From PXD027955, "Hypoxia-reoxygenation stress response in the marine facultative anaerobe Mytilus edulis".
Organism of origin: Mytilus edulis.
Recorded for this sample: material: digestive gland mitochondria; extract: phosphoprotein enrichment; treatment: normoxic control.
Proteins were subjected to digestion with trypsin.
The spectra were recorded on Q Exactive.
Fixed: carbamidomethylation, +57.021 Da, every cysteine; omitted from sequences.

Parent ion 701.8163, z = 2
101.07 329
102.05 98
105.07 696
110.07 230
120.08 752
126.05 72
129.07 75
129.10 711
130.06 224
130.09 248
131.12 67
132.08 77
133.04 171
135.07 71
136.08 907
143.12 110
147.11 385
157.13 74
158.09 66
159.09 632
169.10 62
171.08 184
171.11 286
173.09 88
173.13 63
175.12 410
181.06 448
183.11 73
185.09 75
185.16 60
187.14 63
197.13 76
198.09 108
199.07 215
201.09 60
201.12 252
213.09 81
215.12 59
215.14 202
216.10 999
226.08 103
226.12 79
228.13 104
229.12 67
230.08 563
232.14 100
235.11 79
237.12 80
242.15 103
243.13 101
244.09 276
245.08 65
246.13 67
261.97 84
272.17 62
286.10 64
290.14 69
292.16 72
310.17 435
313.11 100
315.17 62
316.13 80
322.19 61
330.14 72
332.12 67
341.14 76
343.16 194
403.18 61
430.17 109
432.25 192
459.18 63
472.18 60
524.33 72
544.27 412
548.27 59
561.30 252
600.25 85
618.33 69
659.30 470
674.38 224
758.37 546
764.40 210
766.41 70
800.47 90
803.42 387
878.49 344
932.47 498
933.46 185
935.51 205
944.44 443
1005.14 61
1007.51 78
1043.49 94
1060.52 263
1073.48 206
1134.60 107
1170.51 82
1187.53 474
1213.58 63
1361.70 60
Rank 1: SQNEWVDSFYK
Posterior probability: 99%
Monoisotopic mass: 1401.6201 Da
Mass error: -1.5 ppm
Intensity explained: 45%
Bond coverage: 8 of 10
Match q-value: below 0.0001
Observed mass: 1401.618 Da
Interpreted peaks:
- y1, 147.11
- y2, 310.17
- y4, 544.27
- y5, 659.30
- y6, 758.37
- y7, 944.44
- y8, 1073.48
- y9, 1187.53
- b2, 216.10
- b3, 330.14
- b4, 459.18
- y1-H2O, 129.10
- y1-NH3, 130.09
- y2-H2O, 292.16
- y9-NH3, 1170.51
- b2-H2O, 198.09
- b2-NH3, 199.07
- b3-NH3, 313.11
- int NEW, 430.17
- immonium Q, 101.07
- immonium E, 102.05
- immonium F, 120.08
- immonium Y, 136.08
- immonium W, 159.09